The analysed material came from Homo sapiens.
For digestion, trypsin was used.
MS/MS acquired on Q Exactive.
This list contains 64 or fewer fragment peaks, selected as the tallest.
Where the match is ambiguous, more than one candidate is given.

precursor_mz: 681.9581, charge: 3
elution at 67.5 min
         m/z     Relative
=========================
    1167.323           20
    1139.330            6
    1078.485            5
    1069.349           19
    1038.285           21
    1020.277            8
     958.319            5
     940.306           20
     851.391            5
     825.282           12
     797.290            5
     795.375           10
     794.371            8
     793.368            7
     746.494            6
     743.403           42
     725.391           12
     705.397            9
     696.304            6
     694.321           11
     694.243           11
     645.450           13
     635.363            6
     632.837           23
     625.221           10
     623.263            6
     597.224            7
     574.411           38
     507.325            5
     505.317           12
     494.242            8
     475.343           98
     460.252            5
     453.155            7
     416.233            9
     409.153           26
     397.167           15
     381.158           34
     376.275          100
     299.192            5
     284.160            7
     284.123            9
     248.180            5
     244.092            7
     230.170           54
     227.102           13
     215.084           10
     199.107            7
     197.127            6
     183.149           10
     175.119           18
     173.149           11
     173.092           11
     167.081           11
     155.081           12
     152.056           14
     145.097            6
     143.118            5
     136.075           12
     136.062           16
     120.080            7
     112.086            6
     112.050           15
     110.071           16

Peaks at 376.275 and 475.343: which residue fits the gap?
Gap of 99.068 observed, consistent with residue mass 99.068 for valine (V).

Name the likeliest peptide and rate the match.
[+42.0106]-SDQDHS[+79.9663]MDEMTAVVK[+229.1629] (prob. 95%) / [+42.0106]-S[+79.9663]DQDHSMDEMTAVVK[+229.1629] (prob. 5%)

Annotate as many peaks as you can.
376.275  y1
475.343  y2
574.411  y3
645.450  y4
746.494  y5
625.221  b5
1038.285  b8
1167.323  b9
694.243  b6-H3PO4
825.282  b7-H3PO4
940.306  b8-H3PO4
1020.277  b8-H2O
1069.349  b9-H3PO4
597.224  a5
1139.330  a9
145.097  internal TA-CO
155.081  internal TA-H2O
173.092  internal TA
244.092  internal DQ
110.071  imm H
230.170  cleaved tag

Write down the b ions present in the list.
b5, b8 and b9.

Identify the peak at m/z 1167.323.
For m/z 1167.323, the assignment is b9: the first 9 residues (SDQDHSMDE), charge 1+.

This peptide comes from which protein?
Transcription factor Sp1 (SP1, P08047), residues 2 to 16.

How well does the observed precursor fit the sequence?
m/z calculated: 681.9582. Resulting error: -0.2 ppm.